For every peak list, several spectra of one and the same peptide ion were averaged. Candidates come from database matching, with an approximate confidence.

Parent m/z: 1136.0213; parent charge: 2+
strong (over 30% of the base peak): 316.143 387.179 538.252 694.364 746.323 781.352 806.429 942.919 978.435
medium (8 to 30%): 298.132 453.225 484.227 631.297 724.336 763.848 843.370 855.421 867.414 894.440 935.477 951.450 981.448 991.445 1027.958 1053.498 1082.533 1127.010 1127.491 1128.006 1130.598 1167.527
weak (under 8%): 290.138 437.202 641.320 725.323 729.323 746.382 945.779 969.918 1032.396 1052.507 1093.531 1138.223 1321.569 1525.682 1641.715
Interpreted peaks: 290.138 y2+, 437.202 y3+, 538.252 y4+, 724.336 y5+, 781.352 y6+, 894.440 y7+, 951.450 y8+, 1052.507 y9+, 1167.527 y10+, 1525.682 y13+, 942.919 y16++, 978.435 y17++, 1027.958 y18++, 316.143 b3+, 387.179 b4+, 484.227 b5+, 631.297 b6+, 746.323 b7+, 843.370 b8+, 969.918 y17-NH3++, 298.132 b3-H2O+, 1127.010 precursor-H2O++, 1127.491 precursor-NH3++, 1128.006 precursor-NH3++ iso1
Peptide candidates:
1. DTVAPFDPFNDTGLGWTFDR	near certain
Molecular formula: C104H143N25O33

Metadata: Derived from Zea mays. MS/MS fragmentation: CID.